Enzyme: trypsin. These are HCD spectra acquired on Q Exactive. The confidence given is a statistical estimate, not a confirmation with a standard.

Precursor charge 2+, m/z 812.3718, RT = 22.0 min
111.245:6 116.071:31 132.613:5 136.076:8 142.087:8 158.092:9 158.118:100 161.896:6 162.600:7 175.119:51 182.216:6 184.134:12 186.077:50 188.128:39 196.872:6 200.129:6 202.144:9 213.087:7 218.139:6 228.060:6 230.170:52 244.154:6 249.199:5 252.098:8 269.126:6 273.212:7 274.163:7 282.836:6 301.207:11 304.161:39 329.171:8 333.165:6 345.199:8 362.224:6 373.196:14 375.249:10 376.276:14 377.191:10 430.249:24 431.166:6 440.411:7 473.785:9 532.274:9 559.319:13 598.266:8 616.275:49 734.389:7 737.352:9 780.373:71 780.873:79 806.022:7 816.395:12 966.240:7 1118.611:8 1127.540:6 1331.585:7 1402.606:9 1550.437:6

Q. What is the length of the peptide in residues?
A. Number of residues: 11.

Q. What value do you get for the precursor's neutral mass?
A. 1622.729 Da, obtained as 2 × (m/z − 1.00728).

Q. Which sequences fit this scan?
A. {"[TMT6plex]-AEQEEM[Oxidation]EVEER": "near certain, 99%"}

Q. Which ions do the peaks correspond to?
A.
y1-NH3 158.092
y1 175.119
intact tag 230.170
a1 273.212
b1 301.207
y2 304.161
b2 430.249
y4 532.274
parent-CH4SO²⁺ 780.373
parent-CH4SO²⁺ iso1 780.873
b5 816.395
b8-CH4SO 1127.540

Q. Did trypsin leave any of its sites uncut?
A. The peptide contains none.

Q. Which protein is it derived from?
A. Phosphatidylinositol 5-phosphate 4-kinase type-2 beta (Pip4k2b, Q80XI4), residues 291 to 301.

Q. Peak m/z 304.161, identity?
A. The annotation at m/z 304.161 is y2, which stands for the last 2 residues (ER), charge 1+.

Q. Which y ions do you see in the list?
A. y1, y2 and y4.